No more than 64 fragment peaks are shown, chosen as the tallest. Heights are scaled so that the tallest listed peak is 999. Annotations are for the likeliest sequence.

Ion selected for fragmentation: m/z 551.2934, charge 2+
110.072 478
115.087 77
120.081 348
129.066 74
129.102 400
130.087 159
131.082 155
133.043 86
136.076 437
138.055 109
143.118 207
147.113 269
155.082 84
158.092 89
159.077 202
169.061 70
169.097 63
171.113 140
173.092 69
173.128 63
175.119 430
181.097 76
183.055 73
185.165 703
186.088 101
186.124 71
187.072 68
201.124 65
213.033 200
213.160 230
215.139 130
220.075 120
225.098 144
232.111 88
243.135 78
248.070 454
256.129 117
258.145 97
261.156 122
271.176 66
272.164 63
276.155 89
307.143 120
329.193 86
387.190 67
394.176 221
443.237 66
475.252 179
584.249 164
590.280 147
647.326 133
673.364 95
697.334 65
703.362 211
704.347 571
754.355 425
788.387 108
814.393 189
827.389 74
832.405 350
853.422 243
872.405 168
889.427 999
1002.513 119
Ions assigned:
* 175.119 = y(1)
* 329.193 = y(3)
* 443.237 = y(4)
* 647.326 = y(6)
* 704.347 = y(7)
* 832.405 = y(8)
* 889.427 = y(9)
* 1002.513 = y(10)
* 213.160 = b(2)
* 158.092 = y(1)-NH3
* 872.405 = y(9)-NH3
* 185.165 = a(2)
* 120.081 = imm F
Assignment: VLGQGGFNGPR (prob. 0.99)
Modified residues: none; Molecular formula: C48H76N16O14; Calculated mass: 1100.5727 Da; Intensity explained: 36%; Bonds covered: 8 of 10; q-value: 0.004; Neutral mass: 1100.572 Da

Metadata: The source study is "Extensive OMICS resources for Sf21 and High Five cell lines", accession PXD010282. Species in the dataset: Spodoptera frugiperda and Trichoplusia ni. Experimental condition: strain: Sf21; material: cells; extract: tryptic peptides, high pH reversed-phase prefractionated; method: MaxQuant Andromeda peak list, HCD FTMS. The protein sample was treated with trypsin for digestion. Fragments with a clear isotope pattern were recalculated as singly charged ions.